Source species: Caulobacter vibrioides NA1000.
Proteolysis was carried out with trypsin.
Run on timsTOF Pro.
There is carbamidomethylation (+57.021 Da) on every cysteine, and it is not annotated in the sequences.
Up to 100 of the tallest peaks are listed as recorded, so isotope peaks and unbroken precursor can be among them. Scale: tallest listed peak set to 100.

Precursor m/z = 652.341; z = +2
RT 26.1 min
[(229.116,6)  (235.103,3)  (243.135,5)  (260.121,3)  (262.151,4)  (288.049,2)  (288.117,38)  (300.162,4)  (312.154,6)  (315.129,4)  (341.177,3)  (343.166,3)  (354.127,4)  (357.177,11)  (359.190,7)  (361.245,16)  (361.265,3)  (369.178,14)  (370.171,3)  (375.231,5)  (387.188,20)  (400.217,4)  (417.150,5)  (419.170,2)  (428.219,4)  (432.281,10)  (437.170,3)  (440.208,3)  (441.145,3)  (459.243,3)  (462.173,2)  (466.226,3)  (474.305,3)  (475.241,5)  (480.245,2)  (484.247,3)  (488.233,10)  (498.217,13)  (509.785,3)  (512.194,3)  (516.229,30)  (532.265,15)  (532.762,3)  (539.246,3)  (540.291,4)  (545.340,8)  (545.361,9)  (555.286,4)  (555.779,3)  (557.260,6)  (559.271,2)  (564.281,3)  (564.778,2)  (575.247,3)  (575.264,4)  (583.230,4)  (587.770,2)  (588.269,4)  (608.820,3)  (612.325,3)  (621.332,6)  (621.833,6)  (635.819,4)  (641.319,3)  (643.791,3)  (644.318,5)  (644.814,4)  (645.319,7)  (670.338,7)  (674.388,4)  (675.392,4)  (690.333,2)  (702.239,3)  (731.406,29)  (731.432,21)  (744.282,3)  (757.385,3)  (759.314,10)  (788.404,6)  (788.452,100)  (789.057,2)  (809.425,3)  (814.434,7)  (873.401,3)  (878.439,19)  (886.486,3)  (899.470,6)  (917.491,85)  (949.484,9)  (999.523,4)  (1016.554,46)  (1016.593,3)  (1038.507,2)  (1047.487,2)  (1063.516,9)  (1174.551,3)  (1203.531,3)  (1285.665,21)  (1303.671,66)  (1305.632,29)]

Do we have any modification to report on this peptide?
Nope.

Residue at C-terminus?
K, lysine.

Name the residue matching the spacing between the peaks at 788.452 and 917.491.
The separation is 129.039, consistent with glutamate (E) at residue mass 129.043.

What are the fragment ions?
- 361.245: y3 +LTK
- 432.281: y4 +A
- 545.361: y5 +I
- 731.432: y7 +GE
- 788.452: y8 +G
- 917.491: y9 +E
- 459.243: y9^2+
- 1016.554: y10 +V
- 288.117: b3 +TGE
- 387.188: b4 +V
- 516.229: b5 +E
- 759.314: b8 +GGE
- 899.470: y9-18
- 999.523: y10-17
- 369.178: b4-18
- 498.217: b5-18
- 1038.507: b11-18
- 260.121: a3
- 359.190: a4
- 488.233: a5
- 1303.671: precursor
- 229.116: internal-EV

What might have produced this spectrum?
TGEVEGGEIALTK
Est. probability: 99%
Likely also present: LENAM(ox)GEAVISR, 2+, precursor 653.33. Ions: b2 243.135, y2 262.151, b3 357.177, y4 474.305, y5 545.340, b5 575.247, y7 731.406, y8 878.439, y10 1063.516